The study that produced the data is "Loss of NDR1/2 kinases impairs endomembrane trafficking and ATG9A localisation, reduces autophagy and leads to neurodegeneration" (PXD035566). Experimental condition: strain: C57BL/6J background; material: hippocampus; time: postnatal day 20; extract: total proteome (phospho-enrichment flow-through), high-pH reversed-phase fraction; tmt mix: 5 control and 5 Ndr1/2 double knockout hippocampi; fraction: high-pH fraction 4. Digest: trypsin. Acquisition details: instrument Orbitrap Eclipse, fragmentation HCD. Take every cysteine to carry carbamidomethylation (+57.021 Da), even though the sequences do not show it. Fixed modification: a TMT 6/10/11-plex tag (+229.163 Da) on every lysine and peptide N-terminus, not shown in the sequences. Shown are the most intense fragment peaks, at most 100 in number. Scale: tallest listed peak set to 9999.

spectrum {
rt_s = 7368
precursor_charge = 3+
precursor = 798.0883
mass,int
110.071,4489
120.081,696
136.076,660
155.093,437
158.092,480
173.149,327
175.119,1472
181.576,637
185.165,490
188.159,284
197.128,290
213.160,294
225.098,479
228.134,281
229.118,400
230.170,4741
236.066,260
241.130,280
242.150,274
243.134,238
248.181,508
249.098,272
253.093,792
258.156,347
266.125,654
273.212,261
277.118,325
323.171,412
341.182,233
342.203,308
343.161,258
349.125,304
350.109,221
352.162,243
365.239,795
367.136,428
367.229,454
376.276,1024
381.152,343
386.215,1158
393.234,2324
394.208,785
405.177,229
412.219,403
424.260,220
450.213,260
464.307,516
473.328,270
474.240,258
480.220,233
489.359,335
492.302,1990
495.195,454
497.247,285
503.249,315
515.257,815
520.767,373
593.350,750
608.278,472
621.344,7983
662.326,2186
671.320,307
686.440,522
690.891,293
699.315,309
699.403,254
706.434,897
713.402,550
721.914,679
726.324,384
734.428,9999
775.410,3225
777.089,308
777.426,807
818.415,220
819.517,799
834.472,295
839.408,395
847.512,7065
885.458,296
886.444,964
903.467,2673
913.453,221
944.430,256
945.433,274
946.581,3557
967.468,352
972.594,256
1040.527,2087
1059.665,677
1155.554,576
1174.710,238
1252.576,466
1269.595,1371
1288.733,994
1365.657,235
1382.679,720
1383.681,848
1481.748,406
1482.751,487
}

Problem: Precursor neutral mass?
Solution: M = (m/z − 1.00728) × 3 = 2391.243 Da.

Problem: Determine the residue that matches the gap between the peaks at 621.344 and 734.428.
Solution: Gap of 113.084 observed, consistent with residue mass 113.084 for leucine or isoleucine (L/I).

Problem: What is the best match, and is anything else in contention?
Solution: YVELIVINDHQLFEQM[+15.9949]R
Chance of being right: 99%
Other possibilities: none found

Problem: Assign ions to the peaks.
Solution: imm. H = 110.071; imm. F = 120.081; imm. Y = 136.076; y1-NH3 = 158.092; y1 = 175.119; int IV-CO = 185.165; int IV = 213.160; int DH-CO = 225.098; int IN = 228.134; int VE = 229.118; whole tag = 230.170; int QL = 242.150; int EL = 243.134; int DH = 253.093; y2-CH4SO = 258.156; int HQ = 266.125; int FE = 277.118; int VEL = 342.203; int IND = 343.161; a1 = 365.239; int NDH = 367.136; int DHQ = 381.152; y3-CH4SO = 386.215; b1 = 393.234; int FEQ = 405.177; y3 = 450.213; a2 = 464.307; int INDH = 480.220; b2 = 492.302; int NDHQ = 495.195; y4-CH4SO = 515.257; a3 = 593.350; b3 = 621.344; y5-CH4SO = 662.326; a4 = 706.434; b10^2 = 713.402; y5 = 726.324; b4 = 734.428; y6-CH4SO = 775.410; b11^2 = 777.426; a5 = 819.517; y6 = 839.408; b5 = 847.512; y7-CH4SO = 903.467; b6 = 946.581; y7 = 967.468; y8-CH4SO = 1040.527; b7 = 1059.665; y9-CH4SO = 1155.554; y10-CH4SO = 1269.595; b9 = 1288.733; y11-CH4SO = 1382.679; y11-CH4SO M+1 = 1383.681; y12-CH4SO = 1481.748; y12-CH4SO M+1 = 1482.751

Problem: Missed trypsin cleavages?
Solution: Zero missed sites.

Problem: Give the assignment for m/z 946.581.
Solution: Identity of m/z 946.581: b6 - the first 6 residues (YVELIV), charge 1+.

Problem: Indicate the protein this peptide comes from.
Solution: Disintegrin and metalloproteinase domain-containing protein 11 (Adam11, Q9R1V4), residues 244 to 260.

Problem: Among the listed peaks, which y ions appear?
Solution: y1, y3, y5, y6 and y7.